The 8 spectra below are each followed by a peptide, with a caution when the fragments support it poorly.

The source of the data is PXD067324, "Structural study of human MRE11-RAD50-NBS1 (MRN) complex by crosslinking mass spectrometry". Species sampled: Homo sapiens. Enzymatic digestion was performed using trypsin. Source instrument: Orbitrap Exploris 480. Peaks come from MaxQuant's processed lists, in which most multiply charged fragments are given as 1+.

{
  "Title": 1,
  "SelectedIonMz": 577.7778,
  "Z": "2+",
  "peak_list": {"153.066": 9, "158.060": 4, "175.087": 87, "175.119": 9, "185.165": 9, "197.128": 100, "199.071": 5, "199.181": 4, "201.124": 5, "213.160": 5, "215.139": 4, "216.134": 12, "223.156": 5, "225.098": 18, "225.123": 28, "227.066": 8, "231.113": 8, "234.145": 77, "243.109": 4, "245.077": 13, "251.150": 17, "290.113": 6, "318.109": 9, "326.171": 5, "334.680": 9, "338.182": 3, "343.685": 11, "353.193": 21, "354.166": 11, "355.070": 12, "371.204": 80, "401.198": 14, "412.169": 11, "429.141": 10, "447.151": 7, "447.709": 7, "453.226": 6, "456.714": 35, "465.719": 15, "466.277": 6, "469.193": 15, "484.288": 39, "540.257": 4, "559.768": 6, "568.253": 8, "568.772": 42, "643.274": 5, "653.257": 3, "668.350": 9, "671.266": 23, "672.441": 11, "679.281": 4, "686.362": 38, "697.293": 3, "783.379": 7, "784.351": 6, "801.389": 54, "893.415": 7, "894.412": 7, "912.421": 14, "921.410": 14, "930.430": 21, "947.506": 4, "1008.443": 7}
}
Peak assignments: no assignments
ID: none found

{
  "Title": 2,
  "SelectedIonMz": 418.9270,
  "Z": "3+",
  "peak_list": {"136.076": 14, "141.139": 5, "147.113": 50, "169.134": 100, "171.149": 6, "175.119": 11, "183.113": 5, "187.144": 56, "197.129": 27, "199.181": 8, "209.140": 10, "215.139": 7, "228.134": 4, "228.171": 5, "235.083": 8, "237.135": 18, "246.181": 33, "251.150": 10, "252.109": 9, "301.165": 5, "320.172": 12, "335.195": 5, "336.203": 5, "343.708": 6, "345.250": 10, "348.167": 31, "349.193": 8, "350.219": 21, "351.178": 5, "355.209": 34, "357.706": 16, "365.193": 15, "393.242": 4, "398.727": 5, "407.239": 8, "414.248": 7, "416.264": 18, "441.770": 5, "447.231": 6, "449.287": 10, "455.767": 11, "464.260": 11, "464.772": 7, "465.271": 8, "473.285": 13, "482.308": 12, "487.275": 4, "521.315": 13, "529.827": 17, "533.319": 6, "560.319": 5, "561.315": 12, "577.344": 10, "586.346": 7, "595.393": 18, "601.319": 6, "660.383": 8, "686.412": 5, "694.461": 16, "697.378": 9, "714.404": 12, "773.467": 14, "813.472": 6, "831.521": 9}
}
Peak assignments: 169.134 (a2) | 147.113 (y1) | 246.181 (y2) | 197.129 (b2) | 350.219 (int HVL) | 416.264 (y7++) | 595.393 (y5) | 237.135 (int HV) | 529.827 (y9++) | 694.461 (y6) | 365.193 (int LNH) | 773.467 (b7) | 521.315 (y9-NH3++) | 473.285 (y8++) | 482.308 (y4) | 561.315 (b5) | 455.767 (b8++) | 464.260 (int LNHV) | 345.250 (y3) | 209.140 (int HV-CO) | 449.287 (int VLHV) | 251.150 (int LH) | 831.521 (y7) | 252.109 (int NH) | 660.383 (b6) | 465.271 (y8-NH3++ isotope) | 464.772 (y8-NH3++) | 533.319 (a5) | 336.203 (int HVV) | 228.171 (y2-H2O) | 351.178 (int NHV) | 228.134 (int LN) | 487.275 (int HVLH)
ID: T(-18.01)ILNHVLHVVK
Match probability: 0.90
Other candidates: none in contention
Elemental formula: C59H99N17O13 | Theoretical neutral mass: 1253.7608 Da

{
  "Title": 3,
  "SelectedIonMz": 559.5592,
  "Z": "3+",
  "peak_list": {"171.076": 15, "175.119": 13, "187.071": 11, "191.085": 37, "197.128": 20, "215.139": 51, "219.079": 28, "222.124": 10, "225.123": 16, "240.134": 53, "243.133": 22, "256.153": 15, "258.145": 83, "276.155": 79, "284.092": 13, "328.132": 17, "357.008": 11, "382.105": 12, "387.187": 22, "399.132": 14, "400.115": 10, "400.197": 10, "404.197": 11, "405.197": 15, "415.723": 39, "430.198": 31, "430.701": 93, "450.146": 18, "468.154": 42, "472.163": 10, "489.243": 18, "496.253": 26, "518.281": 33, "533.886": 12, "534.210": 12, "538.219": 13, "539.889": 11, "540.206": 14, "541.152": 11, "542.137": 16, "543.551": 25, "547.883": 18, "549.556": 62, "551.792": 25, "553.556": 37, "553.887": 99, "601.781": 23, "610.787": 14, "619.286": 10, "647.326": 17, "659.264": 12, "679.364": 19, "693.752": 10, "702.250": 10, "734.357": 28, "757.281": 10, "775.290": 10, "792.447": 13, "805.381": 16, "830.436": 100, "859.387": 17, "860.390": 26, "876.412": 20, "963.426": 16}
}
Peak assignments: 553.887 (p-NH3+++) | 258.145 (y2-H2O) | 276.155 (y2) | 240.134 (b2-NH3) | 553.556 (p-H2O+++) | 518.281 (y4) | 734.357 (y6) | 387.187 (y3-H2O) | 647.326 (y5) | 963.426 (y8) | 405.197 (y3) | 404.197 (b3) | 472.163 (b7++) | 702.250 (y11-NH3++)
ID: KQM(+15.99)EKDNSELEEK and an iron(III) ion in place of three protons (+52.911 Da), position not fixed by the fragments
Match probability: 0.90
Other candidates: none in contention

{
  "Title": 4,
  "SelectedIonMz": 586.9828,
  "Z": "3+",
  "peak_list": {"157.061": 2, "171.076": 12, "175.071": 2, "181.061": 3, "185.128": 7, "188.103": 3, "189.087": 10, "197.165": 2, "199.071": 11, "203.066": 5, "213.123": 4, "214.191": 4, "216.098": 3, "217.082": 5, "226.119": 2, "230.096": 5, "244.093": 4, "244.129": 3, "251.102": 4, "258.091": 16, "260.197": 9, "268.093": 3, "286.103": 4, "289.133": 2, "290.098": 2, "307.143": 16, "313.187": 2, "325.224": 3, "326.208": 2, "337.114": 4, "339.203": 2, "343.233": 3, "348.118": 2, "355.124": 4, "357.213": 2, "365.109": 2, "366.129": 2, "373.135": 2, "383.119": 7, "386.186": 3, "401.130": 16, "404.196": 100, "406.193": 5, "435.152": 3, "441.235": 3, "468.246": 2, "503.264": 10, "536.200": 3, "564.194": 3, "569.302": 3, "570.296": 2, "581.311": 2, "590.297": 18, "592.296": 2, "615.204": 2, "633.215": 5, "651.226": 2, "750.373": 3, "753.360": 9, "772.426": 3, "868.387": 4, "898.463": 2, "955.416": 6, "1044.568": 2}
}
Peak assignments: no assignments
ID: unidentified

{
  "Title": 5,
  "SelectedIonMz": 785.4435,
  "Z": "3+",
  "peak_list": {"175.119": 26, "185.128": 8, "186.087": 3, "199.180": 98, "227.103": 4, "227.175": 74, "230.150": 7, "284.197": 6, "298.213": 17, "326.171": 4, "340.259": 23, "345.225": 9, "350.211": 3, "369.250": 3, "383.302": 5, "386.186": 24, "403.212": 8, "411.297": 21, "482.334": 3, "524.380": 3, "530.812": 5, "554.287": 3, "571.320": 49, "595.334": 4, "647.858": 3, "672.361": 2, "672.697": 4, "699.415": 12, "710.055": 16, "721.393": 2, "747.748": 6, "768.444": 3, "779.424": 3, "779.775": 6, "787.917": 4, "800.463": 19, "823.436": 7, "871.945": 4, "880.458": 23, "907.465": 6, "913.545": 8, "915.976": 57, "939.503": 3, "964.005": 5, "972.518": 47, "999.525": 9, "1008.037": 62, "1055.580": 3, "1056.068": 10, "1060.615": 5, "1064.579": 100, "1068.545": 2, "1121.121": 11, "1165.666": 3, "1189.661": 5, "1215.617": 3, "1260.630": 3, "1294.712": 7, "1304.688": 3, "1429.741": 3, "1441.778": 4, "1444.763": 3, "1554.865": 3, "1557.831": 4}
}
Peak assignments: 1064.579 (y19++) | 199.180 (a2) | 227.175 (b2) | 1008.037 (y18++) | 915.976 (y16++) | 571.320 (y5) | 972.518 (y17++) | 175.119 (y1) | 340.259 (b3) | 880.458 (y15++) | 411.297 (b4) | 800.463 (y7) | 298.213 (int ILA) | 710.055 (y19+++) | 699.415 (y6) | 1121.121 (y20++) | 1056.068 (y19-NH3++) | 999.525 (y18-NH3++) | 345.225 (y3) | 185.128 (int LA) | 913.545 (y8) | 230.150 (int TK) | 823.436 (y14++) | 1294.712 (b12) | 907.465 (y16-NH3++) | 779.775 (p-NH3+++) | 747.748 (y20+++) | 1189.661 (y10) | 530.812 (y9++) | 1060.615 (y9) | 383.302 (a4) | 964.005 (y17-NH3++) | 326.171 (int PEV) | 1441.778 (b13) | 595.334 (y10++) | 787.917 (y13++) | 227.103 (int PE) | 871.945 (y15-NH3++) | 672.697 (y18+++ isotope) | 1554.865 (b14) | 524.380 (b5) | 350.211 (y6++) | 186.087 (int AN) | 1304.688 (y11) | 369.250 (int LALA) | 1055.580 (y19-H2O++) | 1165.666 (b11) | 647.858 (b12++) | 721.393 (b13++) | 672.361 (y18+++)
ID: IILALANANRDEFLTKPEVAR
Match probability: 0.99
Other candidates: none in contention
Elemental formula: C105H176N30O31 | Theoretical neutral mass: 2353.3118 Da

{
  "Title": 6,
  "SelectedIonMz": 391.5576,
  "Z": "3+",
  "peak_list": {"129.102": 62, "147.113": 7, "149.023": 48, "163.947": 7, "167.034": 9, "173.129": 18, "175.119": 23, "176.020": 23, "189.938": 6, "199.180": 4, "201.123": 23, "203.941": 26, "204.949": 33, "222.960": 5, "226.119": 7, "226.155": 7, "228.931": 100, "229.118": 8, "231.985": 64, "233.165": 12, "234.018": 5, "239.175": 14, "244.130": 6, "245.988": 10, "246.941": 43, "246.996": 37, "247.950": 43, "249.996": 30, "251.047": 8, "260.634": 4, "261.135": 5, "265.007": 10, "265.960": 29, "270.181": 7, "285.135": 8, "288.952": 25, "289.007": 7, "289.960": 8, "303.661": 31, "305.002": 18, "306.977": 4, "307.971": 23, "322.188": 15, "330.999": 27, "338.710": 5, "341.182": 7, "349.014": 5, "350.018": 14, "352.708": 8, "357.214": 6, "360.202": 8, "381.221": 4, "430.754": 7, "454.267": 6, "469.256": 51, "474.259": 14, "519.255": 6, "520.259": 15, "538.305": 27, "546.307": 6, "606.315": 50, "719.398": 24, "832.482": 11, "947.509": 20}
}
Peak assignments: 469.256 (y3) | 606.315 (y4) | 303.661 (y4++) | 538.305 (y8++) | 719.398 (y5) | 175.119 (y1) | 947.509 (y7) | 322.188 (y2) | 474.259 (y7++) | 832.482 (y6) | 352.708 (b6++) | 360.202 (y5++) | 226.155 (b2) | 341.182 (b3) | 357.214 (int KDI) | 454.267 (b4)
ID: PKDIIHFFR
Match probability: 0.99
Other candidates: none in contention
Elemental formula: C57H85N15O12 | Theoretical neutral mass: 1171.6502 Da

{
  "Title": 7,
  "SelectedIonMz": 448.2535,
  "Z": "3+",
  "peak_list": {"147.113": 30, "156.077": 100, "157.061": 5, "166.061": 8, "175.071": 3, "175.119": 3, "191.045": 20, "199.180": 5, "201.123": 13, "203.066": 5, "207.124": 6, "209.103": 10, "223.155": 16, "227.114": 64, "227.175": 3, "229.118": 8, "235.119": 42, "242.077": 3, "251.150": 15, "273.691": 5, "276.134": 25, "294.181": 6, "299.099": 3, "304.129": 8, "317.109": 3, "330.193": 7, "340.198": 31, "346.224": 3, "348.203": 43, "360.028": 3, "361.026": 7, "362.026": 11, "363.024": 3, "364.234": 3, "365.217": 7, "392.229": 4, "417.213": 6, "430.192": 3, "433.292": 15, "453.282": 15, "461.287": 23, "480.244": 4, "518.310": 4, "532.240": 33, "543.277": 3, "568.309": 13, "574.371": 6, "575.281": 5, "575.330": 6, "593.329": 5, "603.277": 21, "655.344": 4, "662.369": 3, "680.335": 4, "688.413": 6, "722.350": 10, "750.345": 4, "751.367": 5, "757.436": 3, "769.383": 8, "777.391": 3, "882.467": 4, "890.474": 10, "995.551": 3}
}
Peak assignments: 156.077 (y1) | 227.114 (y2) | 348.203 (b3) | 235.119 (int PH) | 340.198 (y3) | 461.287 (b4) | 223.155 (int HI-CO) | 251.150 (int HI) | 453.282 (y4) | 433.292 (a4) | 568.309 (y5) | 201.123 (int DL-CO) | 209.103 (y2-H2O) | 890.474 (b9) | 769.383 (y8) | 229.118 (int DL) | 330.193 (b3-H2O) | 574.371 (b5) | 688.413 (b7) | 207.124 (int PH-CO) | 575.330 (int PHIIGG) | 203.066 (int SD) | 751.367 (y8-H2O) | 199.180 (int II-CO) | 655.344 (y6) | 518.310 (int PHIIG) | 882.467 (y9) | 364.234 (int HII) | 227.175 (int II) | 317.109 (int GGSD) | 175.071 (int SD-CO) | 995.551 (y10) | 757.436 (b8-H2O)
ID: LPHIIGGSDLIAH
Match probability: 0.99
Other candidates: none in contention
Elemental formula: C61H99N17O17 | Theoretical neutral mass: 1341.7405 Da

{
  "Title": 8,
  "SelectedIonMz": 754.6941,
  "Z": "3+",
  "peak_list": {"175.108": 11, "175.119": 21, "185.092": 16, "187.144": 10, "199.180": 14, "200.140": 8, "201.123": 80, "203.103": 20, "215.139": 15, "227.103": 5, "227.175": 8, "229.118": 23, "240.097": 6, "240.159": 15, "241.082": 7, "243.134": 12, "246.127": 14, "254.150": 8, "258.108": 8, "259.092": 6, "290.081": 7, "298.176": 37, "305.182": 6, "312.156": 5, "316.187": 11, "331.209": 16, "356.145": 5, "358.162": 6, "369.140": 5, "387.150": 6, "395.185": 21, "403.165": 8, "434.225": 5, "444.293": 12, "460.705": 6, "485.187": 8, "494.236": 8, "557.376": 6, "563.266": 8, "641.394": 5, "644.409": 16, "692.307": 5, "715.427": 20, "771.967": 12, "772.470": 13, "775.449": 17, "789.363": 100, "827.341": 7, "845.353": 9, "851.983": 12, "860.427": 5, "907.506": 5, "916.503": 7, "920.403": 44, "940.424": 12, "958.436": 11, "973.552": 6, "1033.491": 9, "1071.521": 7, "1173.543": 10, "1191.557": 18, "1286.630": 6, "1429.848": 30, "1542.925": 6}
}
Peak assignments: 789.363 (y7) | 201.123 (a2) | 920.403 (y8) | 229.118 (b2) | 395.185 (y7++) | 1191.557 (y11) | 215.139 (int TL) | 199.180 (int LL-CO) | 243.134 (int IE) | 940.424 (b8-H2O) | 958.436 (b8) | 1173.543 (y11-H2O) | 187.144 (int TL-CO) | 1033.491 (y9) | 845.353 (b7) | 258.108 (int EQ) | 563.266 (y5) | 200.140 (y2-H2O) | 227.175 (int LL) | 485.187 (int PEEE) | 241.082 (int EE-H2O) | 827.341 (b7-H2O) | 1071.521 (b9) | 240.097 (int EQ-H2O) | 358.162 (b3) | 1286.630 (y12-H2O) | 460.705 (y8++) | 259.092 (int EE) | 305.182 (y3) | 387.150 (int EEQ) | 356.145 (int PEE) | 227.103 (int PE) | 692.307 (y6) | 369.140 (int EEQ-H2O) | 434.225 (y4)
ID: DIEEQETLLGTIMPEEESAK
Match probability: 0.99
Other candidates: none in contention
Elemental formula: C95H156N22O39S | Theoretical neutral mass: 2261.0621 Da